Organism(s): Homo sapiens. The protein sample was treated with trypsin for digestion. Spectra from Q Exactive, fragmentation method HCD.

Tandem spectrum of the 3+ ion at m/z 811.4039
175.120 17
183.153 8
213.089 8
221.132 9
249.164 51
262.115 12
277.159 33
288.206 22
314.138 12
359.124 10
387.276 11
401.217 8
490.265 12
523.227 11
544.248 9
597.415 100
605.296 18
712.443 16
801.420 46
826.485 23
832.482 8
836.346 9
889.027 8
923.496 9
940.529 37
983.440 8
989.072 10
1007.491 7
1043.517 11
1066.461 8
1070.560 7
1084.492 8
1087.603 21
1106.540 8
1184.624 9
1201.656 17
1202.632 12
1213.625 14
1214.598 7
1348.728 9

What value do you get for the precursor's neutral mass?
2431.190 Da, from (m/z − 1.00728) × 3.

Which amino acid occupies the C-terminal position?
Arginine [R].

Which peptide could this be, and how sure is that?
YLMDPDTFTFNFNNDPLVLR
Assignment confidence: confident, 99%

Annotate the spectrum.
175.120,y1
213.089,int(DP)
249.164,a2
277.159,b2
288.206,y2
314.138,int(PDT)
387.276,y3
523.227,b4
597.415,y5
712.443,y6
826.485,y7
836.346,b7
923.496,y8-NH3
940.529,y8
983.440,b8
1066.461,b9-H2O
1070.560,y9-NH3
1084.492,b9
1087.603,y9
1184.624,y10-NH3
1201.656,y10
1348.728,y11

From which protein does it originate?
DNA dC->dU-editing enzyme APOBEC-3B (APOBEC3B, Q9UH17), residues 191 to 210.